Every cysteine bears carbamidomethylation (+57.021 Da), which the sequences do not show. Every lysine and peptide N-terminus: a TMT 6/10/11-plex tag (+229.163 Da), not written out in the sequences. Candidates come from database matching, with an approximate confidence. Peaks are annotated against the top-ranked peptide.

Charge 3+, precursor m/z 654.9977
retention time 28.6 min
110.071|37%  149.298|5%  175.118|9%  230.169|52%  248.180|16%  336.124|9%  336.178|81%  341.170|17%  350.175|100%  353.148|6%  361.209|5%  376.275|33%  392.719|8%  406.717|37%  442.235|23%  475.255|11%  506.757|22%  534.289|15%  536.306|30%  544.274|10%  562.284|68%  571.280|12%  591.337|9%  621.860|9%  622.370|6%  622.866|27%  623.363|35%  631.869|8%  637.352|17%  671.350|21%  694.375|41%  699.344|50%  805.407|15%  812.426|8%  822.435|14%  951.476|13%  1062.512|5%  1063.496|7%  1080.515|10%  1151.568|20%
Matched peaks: 376.275 -> y1 +K; 536.306 -> y2 +C; 637.352 -> y3 +T; 694.375 -> y4 +G; 822.435 -> y5 +Q; 951.476 -> y6 +E; 1080.515 -> y7 +E; 361.209 -> b1 +M; 475.255 -> b3 +GG; 562.284 -> b4 +S; 699.344 -> b5 +H; 350.175 -> b5++; 812.426 -> b6 +L; 406.717 -> b6++; 442.235 -> b7++ +A; 506.757 -> b8++ +E; 571.280 -> b9++ +E; 805.407 -> y5-NH3; 1062.512 -> y7-H2O; 1063.496 -> y7-NH3; 544.274 -> b4-H2O; 341.170 -> b5-H2O++; 534.289 -> a4; 671.350 -> a5; 110.071 -> imm. H; 230.169 -> intact tag
Proposed sequence: MGGSHLAEEQGTCK
Certainty: 99%
Not ruled out: nothing close
Molecular formula: C75[13C]8H137N21[15N]2O27S2; Error: +0.4 ppm; Intensity explained: 73%; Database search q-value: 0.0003; Taxon: Mus musculus; Measured neutral mass: 1961.971 Da; Order not shown by the fragments: none

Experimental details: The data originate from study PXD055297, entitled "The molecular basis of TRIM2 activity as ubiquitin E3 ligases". Species listed for the study: Homo sapiens and Mus musculus. Experimental condition: method: TMT isobaric labelling, high pH reversed-phase fractionation, nanoLC-MS/MS DDA; fraction: fraction 10. The sample was digested using trypsin. Fragmentation type: HCD.